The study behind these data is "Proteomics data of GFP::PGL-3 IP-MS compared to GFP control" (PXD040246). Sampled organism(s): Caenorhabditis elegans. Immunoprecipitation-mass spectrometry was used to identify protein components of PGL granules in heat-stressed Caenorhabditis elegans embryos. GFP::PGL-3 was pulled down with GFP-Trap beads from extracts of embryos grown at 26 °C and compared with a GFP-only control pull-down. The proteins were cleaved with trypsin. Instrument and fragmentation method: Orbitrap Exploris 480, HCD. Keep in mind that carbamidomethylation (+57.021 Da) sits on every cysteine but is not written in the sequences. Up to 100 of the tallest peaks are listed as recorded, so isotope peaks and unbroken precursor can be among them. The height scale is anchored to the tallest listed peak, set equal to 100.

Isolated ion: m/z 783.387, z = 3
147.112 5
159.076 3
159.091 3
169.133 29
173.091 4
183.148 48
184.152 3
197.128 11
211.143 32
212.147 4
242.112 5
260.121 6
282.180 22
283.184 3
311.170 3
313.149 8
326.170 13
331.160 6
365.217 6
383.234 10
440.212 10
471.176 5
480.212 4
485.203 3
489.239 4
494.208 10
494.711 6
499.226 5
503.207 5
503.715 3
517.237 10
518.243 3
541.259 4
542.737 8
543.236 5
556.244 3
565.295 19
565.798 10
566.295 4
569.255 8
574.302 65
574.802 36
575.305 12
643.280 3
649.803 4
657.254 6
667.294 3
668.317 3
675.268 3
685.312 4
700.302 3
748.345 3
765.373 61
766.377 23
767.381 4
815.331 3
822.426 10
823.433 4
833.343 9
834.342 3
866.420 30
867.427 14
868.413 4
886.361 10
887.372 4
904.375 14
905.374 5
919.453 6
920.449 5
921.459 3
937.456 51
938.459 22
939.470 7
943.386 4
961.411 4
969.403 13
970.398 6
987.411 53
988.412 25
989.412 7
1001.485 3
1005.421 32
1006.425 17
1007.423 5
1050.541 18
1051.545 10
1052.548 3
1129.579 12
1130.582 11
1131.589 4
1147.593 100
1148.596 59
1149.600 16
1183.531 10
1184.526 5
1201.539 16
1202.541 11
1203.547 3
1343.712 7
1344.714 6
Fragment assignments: -
Peptide candidates: unknown
Observed mass: 2347.139 Da